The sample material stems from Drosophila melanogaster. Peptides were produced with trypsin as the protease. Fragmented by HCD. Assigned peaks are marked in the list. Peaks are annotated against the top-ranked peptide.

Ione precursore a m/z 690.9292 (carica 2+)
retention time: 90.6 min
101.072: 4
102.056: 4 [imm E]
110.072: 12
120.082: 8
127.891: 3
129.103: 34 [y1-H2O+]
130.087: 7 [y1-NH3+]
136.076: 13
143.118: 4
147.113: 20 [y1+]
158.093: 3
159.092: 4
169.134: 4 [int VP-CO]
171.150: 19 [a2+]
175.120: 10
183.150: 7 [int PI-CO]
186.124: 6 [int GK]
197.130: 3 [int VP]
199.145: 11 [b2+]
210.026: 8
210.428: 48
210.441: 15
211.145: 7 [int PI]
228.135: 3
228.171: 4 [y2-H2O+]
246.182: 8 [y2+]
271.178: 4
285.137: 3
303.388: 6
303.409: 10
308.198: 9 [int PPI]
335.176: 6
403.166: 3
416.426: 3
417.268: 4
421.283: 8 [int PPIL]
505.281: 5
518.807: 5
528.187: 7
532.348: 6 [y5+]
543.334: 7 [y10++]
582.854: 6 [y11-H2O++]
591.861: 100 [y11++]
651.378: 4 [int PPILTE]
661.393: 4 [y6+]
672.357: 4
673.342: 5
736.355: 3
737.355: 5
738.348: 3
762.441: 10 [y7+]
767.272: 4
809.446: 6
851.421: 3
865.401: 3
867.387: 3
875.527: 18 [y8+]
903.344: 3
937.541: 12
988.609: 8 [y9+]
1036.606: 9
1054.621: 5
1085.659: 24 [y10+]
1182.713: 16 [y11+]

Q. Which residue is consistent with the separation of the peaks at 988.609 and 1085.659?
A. The spacing of 97.050 matches proline (P), whose residue mass is 97.053.

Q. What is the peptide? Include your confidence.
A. VVPPILTETGKVK
Chance of being right: 99%
Close rivals: -

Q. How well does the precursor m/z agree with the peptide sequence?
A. Theoretical m/z 690.9267; mass error +3.7 ppm.

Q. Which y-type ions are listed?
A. y1, y2, y5, y6, y7, y8, y9, y10 and y11.

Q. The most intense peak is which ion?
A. Peak at m/z 591.861, assigned y11++: the last 11 residues (PPILTETGKVK), charge 2+.

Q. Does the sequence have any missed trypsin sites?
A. 1 missed: after K11.